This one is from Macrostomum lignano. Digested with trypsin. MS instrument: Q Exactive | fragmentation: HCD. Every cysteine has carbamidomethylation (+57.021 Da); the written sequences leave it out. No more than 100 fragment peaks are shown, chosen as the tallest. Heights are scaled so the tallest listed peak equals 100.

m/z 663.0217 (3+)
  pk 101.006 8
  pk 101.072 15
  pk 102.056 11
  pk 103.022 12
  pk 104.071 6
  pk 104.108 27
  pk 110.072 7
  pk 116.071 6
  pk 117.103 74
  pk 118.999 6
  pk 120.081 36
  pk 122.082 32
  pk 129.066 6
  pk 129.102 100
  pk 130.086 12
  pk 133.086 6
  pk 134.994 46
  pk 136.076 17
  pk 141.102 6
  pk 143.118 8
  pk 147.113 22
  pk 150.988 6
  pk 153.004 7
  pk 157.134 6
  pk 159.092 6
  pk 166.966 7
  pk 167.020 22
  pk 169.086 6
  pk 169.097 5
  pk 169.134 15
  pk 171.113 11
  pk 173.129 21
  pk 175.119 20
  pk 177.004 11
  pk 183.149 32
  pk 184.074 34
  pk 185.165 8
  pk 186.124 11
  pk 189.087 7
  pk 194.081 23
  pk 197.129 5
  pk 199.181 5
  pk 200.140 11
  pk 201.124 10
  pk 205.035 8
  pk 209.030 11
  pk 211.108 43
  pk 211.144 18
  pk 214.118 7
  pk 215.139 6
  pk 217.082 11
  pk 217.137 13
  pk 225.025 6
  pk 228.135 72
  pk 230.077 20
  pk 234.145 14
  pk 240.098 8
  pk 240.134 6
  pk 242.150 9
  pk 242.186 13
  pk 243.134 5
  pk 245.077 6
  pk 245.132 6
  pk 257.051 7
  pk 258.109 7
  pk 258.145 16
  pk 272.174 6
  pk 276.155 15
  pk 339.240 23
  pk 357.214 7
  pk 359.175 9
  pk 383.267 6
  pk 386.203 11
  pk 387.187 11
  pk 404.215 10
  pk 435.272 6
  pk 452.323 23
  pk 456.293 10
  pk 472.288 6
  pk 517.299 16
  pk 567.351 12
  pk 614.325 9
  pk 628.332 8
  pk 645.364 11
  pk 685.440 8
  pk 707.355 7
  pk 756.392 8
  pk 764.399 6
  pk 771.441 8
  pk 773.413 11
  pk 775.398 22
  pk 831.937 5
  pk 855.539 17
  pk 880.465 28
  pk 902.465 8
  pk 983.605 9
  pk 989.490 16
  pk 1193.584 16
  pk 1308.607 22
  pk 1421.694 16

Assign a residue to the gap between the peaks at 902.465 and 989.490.
Here the gap is 87.025, a match for serine (S) with its residue mass of 87.032.

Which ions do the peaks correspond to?
147.113,y1 +K
276.155,y2 +E
404.215,y3 +Q
517.299,y4 +L
645.364,y5 +Q
773.413,y6 +Q
902.465,y7 +E
989.490,y8 +S
1193.584,y10 +GF
1308.607,y11 +D
1421.694,y12 +I
775.398,y13^2 +K
831.937,y14^2 +L
880.465,y15^2 +P
228.135,b2 +VQ
129.102,y1-H2O
130.086,y1-NH3
258.145,y2-H2O
386.203,y3-H2O
387.187,y3-NH3
628.332,y5-NH3
756.392,y6-NH3
211.108,b2-NH3
200.140,a2
339.240,internal-PLK
357.214,internal-KID
452.323,internal-PLKI
567.351,internal-PLKID
101.072,immonium Q
102.056,immonium E
120.081,immonium F

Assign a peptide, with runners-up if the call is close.
VQPLKIDGFSEQQLQEK
ID confidence: near certain, 99%

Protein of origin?
Troponin T (BOX15_Mlig013920g2, A0A267DAM4), residues 196 to 212; it is shared, with other genes numbering 2.

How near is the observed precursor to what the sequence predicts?
The calculated m/z equals 663.0213; accordingly, the error equals +0.5 ppm.

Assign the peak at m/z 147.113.
Identity of m/z 147.113: y1 - the last residue (K), charge 1+.

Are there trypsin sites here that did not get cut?
The missed-cleavage count is 1, with no cut after K5.